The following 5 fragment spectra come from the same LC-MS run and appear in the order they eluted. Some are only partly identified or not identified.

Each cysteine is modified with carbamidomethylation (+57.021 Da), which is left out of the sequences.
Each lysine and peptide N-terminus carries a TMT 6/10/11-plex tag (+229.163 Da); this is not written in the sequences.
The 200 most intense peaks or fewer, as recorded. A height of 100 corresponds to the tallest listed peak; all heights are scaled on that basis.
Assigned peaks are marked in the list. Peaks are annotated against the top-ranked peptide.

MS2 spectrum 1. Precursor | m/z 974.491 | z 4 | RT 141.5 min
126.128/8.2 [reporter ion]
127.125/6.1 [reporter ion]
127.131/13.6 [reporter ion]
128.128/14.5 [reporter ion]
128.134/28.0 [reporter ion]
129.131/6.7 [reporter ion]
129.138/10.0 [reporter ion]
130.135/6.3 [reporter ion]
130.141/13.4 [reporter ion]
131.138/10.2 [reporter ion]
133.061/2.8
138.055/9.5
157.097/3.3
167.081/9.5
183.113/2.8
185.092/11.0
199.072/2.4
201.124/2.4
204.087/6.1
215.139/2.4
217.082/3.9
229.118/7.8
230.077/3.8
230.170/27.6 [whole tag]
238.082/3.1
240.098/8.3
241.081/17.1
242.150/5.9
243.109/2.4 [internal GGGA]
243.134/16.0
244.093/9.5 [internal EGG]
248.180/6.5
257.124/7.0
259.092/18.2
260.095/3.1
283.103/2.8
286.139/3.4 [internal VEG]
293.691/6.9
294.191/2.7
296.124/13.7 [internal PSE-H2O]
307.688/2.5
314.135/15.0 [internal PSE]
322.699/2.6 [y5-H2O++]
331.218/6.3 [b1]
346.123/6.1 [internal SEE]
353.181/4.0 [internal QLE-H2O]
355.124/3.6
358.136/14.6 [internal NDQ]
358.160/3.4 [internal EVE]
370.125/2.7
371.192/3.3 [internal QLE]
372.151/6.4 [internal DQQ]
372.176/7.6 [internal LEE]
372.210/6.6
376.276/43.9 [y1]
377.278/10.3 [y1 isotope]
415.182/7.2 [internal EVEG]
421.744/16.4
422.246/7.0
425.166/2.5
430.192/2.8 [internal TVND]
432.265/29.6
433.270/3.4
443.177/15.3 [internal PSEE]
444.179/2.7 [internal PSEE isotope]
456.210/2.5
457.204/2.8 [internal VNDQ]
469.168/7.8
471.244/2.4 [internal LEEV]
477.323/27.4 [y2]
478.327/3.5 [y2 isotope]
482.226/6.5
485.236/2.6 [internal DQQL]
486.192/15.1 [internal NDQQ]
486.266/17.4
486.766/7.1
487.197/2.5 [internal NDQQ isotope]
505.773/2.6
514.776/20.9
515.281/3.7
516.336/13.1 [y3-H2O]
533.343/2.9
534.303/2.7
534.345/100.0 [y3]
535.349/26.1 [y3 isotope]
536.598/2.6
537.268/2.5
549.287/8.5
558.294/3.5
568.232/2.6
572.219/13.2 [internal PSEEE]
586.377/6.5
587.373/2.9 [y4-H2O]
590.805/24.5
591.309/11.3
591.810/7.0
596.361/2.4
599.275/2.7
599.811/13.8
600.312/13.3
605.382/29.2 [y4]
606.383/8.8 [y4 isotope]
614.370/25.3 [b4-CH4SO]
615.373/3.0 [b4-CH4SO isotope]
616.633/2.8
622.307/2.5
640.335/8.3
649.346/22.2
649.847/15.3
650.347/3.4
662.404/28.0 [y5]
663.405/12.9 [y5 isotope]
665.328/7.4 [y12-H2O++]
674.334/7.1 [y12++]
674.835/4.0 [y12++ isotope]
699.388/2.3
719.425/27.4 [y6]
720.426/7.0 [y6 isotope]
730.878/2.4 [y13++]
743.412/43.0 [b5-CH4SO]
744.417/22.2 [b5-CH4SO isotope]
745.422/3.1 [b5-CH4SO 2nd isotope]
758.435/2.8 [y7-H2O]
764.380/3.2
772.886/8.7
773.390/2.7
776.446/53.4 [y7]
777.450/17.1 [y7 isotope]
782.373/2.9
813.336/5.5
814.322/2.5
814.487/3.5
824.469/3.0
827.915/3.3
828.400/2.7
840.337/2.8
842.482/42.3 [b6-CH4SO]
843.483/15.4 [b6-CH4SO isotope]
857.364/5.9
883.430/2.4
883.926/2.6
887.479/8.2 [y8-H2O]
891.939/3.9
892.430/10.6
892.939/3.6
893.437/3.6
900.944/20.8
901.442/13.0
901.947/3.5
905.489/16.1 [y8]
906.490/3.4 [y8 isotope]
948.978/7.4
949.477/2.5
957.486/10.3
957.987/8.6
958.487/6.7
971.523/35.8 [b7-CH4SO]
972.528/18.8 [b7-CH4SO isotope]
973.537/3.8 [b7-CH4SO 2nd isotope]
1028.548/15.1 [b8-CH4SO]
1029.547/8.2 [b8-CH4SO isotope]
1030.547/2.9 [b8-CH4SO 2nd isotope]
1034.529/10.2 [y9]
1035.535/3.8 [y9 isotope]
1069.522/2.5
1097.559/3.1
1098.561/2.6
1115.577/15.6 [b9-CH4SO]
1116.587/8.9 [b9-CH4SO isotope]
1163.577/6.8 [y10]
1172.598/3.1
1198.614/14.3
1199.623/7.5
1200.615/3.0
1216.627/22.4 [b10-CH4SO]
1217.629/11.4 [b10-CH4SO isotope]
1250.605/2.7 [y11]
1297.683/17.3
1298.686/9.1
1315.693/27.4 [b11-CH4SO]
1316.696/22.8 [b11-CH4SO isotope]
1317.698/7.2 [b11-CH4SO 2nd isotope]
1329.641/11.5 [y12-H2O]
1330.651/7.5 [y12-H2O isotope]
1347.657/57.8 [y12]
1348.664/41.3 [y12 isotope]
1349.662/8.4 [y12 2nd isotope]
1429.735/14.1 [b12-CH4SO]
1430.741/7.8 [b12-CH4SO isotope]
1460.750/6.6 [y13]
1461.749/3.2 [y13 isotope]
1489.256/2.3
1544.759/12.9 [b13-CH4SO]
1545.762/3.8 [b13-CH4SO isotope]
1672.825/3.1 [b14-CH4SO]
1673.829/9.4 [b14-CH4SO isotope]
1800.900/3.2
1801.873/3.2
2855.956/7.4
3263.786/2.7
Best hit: TM[Oxidation]TVEVEGSTVNDQQLEEVVLPSEEEGGGAGTK with an M+1 precursor
Conf.: probable, 85%
Other possibilities: none of these, outside chance, 15%
Protein match: A-kinase anchor protein 12 (AKAP12, Q02952); Residues: 1641-1673

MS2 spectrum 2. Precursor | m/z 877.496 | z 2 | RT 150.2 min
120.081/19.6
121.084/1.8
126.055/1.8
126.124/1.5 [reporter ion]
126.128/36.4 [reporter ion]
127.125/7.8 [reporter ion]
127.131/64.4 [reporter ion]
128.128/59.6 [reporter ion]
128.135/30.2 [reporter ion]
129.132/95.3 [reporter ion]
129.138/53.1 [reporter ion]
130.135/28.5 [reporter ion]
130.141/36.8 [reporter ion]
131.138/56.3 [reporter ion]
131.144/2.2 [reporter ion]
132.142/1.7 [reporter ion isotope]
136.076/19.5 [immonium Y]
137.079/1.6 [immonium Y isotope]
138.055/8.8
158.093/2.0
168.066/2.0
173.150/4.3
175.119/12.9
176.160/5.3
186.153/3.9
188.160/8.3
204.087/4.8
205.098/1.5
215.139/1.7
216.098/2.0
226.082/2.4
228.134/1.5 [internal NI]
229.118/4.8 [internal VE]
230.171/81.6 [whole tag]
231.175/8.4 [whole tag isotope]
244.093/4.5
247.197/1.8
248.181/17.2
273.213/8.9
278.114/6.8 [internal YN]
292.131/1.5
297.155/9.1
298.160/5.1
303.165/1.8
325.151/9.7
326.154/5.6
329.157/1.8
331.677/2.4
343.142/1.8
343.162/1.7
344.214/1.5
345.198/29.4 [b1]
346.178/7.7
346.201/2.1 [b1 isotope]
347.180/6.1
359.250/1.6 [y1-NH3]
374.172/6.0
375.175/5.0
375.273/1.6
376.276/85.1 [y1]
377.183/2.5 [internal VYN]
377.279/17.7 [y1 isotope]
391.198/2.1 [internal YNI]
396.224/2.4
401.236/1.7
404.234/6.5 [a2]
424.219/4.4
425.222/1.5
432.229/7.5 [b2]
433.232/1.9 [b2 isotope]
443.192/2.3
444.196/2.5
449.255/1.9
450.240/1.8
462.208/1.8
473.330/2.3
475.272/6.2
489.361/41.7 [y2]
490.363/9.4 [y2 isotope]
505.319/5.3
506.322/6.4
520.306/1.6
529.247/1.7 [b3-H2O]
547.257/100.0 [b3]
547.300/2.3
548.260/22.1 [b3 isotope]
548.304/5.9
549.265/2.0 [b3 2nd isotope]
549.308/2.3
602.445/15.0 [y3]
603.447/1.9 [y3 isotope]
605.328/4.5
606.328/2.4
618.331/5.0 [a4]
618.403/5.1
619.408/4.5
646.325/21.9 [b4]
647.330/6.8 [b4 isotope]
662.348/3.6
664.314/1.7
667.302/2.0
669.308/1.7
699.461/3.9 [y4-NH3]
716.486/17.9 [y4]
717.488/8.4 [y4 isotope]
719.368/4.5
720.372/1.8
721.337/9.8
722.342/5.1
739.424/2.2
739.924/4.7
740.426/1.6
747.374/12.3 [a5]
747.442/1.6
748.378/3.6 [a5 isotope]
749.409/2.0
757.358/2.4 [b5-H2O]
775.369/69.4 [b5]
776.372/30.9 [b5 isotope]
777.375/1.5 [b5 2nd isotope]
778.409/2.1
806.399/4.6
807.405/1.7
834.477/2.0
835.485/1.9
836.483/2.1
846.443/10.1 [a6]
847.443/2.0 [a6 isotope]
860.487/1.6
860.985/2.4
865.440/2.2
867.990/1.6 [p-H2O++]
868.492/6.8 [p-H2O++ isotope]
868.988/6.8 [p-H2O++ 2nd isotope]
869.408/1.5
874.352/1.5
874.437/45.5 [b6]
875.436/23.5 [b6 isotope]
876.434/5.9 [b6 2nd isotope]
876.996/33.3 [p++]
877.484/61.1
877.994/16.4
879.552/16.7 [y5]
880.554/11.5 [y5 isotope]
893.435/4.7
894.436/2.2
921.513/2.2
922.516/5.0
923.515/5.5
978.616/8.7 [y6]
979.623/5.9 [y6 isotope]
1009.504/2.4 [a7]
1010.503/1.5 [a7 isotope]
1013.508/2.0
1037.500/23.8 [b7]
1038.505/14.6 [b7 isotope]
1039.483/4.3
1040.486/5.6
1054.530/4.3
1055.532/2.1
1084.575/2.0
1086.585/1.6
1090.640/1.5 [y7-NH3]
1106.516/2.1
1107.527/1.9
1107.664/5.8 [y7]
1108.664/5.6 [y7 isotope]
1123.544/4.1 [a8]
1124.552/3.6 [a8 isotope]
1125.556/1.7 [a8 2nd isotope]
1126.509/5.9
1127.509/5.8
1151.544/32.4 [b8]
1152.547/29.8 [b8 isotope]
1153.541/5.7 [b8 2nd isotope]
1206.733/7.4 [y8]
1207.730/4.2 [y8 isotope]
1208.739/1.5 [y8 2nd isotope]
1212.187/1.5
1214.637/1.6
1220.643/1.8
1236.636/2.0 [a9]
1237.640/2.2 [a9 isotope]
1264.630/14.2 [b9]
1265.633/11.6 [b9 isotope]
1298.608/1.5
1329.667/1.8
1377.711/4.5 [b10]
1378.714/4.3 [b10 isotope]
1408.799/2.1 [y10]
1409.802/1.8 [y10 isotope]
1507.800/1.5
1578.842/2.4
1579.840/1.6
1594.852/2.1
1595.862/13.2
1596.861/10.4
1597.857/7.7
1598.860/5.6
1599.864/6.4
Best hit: DSDVEVYNIIK with an M+1 precursor
Conf.: secure, 99%
Other possibilities: nothing close
Protein match: Serine hydroxymethyltransferase, cytosolic (SHMT1, P34896); Residues: 28-38

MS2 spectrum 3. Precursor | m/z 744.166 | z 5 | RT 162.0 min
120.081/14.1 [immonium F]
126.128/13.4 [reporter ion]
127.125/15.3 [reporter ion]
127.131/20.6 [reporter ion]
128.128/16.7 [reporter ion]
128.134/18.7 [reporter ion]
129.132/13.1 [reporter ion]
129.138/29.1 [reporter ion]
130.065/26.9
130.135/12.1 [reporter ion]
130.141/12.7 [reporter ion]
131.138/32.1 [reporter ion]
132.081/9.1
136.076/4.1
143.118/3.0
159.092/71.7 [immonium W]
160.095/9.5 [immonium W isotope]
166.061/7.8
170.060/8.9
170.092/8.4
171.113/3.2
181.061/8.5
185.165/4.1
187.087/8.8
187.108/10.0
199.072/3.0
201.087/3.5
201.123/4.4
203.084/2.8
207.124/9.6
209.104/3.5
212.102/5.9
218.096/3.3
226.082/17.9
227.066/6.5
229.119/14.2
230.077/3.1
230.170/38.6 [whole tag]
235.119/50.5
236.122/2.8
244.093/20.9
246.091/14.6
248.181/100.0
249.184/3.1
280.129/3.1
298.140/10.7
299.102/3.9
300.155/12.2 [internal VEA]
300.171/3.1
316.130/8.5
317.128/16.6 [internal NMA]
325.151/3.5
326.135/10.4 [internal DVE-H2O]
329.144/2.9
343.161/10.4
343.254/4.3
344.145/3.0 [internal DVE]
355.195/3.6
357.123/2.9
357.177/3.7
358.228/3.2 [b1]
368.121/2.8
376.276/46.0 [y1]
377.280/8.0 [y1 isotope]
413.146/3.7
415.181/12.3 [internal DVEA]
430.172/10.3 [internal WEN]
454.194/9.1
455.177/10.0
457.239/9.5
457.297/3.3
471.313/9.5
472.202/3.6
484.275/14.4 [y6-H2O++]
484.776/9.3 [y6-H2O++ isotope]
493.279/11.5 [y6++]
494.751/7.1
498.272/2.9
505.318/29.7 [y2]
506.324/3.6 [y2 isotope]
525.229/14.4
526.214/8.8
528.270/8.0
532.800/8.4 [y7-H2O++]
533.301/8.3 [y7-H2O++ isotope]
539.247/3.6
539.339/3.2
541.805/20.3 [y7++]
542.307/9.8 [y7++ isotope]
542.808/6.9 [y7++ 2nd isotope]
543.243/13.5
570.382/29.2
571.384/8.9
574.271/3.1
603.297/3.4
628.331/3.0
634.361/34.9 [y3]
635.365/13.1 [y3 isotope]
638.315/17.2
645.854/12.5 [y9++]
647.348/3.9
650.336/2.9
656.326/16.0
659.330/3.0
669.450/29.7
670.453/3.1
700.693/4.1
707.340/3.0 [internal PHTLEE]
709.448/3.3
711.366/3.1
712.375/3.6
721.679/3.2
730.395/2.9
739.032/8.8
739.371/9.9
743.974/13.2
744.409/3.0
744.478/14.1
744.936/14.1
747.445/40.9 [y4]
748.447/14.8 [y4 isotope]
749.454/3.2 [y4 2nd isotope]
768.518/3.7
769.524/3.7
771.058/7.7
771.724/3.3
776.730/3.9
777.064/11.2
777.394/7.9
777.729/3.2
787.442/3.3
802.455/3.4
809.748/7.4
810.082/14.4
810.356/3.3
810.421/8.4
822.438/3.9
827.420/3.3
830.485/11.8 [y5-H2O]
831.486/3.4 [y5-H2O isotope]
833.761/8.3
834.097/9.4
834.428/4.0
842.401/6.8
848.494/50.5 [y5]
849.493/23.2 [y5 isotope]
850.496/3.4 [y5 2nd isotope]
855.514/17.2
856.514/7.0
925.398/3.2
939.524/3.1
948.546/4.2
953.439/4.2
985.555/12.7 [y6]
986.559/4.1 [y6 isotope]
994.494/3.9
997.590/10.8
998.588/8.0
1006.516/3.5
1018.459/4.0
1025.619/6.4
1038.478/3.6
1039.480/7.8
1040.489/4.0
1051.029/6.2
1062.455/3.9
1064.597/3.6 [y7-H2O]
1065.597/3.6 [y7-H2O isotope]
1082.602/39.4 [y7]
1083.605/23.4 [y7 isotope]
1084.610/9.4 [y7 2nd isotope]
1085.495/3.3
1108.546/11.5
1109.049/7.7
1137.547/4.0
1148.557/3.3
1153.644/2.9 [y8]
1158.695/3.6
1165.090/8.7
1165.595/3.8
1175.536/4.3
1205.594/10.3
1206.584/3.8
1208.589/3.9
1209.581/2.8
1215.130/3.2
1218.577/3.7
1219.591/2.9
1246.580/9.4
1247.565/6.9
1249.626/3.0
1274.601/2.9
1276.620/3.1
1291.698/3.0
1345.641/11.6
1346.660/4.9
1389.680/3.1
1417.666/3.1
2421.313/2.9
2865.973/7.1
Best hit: QDVEALWENMAVIDCFASDHAPHTLEEK with an M+3 precursor
Conf.: favoured, 65%
Other possibilities: Q[Deamidated]DVEALWENMAVIDCFASDHAPHTLEEK with an M+2 precursor, outside chance, 15%; QDVEALWEN[Deamidated]MAVIDCFASDHAPHTLEEK with an M+2 precursor, outside chance, 10%
Protein match: Multifunctional protein CAD (CAD, P27708); Residues: 1668-1695

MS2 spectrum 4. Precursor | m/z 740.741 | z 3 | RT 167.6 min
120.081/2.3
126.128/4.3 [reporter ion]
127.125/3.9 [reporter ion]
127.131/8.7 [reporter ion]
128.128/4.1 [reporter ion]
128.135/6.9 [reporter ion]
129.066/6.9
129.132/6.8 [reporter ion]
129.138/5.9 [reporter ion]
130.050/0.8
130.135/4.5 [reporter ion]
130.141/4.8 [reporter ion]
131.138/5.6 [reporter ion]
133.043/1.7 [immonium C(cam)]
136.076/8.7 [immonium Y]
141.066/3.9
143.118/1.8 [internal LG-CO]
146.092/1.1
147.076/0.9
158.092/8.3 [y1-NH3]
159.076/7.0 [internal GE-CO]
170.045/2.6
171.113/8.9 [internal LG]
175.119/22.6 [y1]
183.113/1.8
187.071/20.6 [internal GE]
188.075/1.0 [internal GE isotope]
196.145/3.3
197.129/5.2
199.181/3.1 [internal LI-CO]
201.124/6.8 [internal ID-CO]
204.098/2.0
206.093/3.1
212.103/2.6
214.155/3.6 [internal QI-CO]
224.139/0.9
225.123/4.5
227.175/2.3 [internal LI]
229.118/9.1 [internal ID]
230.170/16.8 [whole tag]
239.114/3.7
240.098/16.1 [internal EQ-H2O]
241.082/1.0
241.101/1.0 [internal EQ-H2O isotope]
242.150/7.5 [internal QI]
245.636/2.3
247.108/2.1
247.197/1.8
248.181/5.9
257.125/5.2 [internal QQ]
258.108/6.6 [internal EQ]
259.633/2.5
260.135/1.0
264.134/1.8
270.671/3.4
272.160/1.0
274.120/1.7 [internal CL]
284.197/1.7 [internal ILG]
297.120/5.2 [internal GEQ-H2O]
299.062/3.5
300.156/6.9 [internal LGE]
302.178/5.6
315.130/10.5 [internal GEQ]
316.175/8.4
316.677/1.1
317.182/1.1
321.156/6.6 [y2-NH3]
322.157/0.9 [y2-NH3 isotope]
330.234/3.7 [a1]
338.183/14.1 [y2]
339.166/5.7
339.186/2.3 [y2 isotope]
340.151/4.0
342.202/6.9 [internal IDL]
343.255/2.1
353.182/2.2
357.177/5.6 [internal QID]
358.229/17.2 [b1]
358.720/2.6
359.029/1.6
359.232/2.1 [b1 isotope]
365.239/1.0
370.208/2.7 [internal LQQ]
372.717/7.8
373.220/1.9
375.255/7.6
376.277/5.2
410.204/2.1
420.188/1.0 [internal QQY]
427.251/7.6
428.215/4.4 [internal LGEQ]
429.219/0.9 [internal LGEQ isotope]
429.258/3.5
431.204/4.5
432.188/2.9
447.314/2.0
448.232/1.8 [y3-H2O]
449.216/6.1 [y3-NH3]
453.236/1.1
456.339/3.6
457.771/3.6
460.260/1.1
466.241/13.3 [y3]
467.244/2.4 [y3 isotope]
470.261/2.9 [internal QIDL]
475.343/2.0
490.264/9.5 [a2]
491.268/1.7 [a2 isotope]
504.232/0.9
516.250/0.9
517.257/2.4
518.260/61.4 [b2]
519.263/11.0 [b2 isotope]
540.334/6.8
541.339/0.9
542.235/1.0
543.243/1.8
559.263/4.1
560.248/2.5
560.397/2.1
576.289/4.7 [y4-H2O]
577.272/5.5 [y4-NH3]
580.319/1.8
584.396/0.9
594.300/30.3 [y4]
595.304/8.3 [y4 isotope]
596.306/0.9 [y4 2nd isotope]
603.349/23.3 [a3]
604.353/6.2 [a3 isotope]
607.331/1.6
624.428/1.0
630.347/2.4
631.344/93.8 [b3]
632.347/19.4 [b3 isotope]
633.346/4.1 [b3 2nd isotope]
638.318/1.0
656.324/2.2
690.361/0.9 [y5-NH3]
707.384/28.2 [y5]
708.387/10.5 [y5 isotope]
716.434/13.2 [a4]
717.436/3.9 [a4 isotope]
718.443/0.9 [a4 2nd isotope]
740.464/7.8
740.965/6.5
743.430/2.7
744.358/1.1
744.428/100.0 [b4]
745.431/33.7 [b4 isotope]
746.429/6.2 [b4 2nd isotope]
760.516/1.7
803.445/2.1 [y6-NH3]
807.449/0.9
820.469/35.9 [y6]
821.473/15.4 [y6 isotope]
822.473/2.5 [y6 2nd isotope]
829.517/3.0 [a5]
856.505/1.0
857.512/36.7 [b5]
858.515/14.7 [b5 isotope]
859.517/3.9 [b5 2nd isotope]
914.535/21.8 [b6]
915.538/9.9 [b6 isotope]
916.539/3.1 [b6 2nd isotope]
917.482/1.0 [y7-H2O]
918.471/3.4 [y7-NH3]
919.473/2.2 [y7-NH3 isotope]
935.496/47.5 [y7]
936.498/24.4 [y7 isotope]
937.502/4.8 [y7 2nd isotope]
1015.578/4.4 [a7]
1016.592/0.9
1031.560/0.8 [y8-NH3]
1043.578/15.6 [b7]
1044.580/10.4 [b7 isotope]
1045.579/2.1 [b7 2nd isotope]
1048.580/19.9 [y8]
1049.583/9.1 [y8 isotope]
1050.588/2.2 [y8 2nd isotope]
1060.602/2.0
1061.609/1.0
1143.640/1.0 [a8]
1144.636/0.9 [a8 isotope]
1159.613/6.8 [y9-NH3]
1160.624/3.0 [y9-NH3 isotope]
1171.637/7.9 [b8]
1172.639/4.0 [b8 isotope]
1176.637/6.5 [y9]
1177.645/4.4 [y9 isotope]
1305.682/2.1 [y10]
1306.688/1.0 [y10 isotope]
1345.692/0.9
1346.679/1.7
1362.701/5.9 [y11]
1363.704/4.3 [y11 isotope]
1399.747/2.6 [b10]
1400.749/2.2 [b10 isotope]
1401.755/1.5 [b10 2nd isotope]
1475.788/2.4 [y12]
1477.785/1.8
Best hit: QCLILGEQIDLLQQYR with an M+1 precursor
Conf.: secure, 99%
Other possibilities: nothing close
Protein match: Structural maintenance of chromosomes flexible hinge domain-containing protein 1 (SMCHD1, A6NHR9); Residues: 1898-1913

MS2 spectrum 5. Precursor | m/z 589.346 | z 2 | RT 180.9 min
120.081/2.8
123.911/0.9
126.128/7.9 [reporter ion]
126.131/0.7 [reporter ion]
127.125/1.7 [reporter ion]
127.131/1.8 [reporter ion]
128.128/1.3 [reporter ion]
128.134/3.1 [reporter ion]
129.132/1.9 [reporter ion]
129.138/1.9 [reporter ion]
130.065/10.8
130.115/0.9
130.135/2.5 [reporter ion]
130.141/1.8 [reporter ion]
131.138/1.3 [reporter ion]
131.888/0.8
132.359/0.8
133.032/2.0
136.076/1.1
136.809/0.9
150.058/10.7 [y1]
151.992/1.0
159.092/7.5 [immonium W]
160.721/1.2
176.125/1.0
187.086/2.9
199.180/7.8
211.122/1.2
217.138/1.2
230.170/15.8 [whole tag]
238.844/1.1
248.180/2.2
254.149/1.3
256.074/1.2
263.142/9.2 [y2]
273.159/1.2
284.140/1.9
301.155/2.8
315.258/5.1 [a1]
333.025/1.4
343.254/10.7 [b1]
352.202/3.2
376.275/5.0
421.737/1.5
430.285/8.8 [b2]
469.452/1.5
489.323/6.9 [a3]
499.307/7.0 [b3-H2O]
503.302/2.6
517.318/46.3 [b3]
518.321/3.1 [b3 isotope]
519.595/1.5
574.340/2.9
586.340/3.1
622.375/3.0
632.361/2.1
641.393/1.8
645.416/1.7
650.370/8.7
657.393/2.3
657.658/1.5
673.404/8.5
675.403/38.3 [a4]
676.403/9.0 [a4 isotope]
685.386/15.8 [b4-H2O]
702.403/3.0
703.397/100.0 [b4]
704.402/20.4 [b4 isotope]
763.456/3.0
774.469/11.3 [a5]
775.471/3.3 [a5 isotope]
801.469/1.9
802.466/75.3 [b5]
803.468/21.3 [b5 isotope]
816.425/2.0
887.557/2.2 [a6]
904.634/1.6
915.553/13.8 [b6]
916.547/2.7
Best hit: LSSWVLLM
Conf.: secure, 99%
Other possibilities: nothing close
Protein match: Alpha-1-antitrypsin (SERPINA1, P01009); Residues: 259-266

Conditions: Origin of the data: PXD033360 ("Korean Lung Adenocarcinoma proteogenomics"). The material is from Homo sapiens. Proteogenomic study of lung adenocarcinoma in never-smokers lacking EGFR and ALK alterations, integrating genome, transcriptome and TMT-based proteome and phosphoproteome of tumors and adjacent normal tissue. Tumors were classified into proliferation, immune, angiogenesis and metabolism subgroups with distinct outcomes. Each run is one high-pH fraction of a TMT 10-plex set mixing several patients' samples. Recorded for this sample: material: lung tissue; clinical group: never-smoker lung adenocarcinoma without EGFR or ALK alteration; extract: tryptic peptides, high-pH reversed-phase fraction, global proteome; fraction: 5. The protein sample was treated with trypsin for digestion. Recorded with HCD fragmentation (instrument: Q Exactive).